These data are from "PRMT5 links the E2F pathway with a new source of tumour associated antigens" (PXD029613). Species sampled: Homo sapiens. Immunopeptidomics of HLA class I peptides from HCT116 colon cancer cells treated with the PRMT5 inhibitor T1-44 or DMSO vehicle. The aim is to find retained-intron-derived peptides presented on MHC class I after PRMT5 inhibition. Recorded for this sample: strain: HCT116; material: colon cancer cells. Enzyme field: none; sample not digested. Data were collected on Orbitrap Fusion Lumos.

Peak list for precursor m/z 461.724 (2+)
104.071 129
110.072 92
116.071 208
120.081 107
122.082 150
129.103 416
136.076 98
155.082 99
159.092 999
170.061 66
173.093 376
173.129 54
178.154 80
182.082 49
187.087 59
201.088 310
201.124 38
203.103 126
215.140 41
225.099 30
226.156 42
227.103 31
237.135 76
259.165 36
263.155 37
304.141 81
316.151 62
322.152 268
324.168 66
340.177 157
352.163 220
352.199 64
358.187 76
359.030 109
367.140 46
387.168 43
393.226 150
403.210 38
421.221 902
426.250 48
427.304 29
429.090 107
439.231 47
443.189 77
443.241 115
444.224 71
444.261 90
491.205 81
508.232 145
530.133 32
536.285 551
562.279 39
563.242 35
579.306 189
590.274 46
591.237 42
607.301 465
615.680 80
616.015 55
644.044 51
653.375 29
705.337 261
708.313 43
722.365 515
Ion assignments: y1+ +P 116.071 | y2+ +V 215.140 | y3+ +H 352.199 | y4+ +S 439.231 | y5+ +P 536.285 | y6+ +W 722.365 | b2+ +AE 201.088 | b3+ +W 387.168 | b6+ +PSH 708.313 | y4-H2O+ 421.221 | a2+ 173.093 | internal-SH 225.099 | internal-HV 237.135 | internal-PSH-H2O 304.141 | internal-PSH 322.152 | internal-SHV 324.168 | internal-WPSH 508.232 | imm. H 110.072 | imm. W 159.092
Best hit: AEWPSHVP (prob. 99%)
Molecular formula: C43H59N11O12
Theoretical neutral mass: 921.4345 Da
Share of listed intensity explained: 52%
Bonds covered: 6 of 7
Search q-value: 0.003
Protein: Zinc finger ZZ-type and EF-hand domain-containing protein 1 (ZZEF1, O43149)
Protein positions: 2628-2635
Species: Homo sapiens
Precursor neutral mass: 921.433 Da
Residues the ladder does not order: A1-E2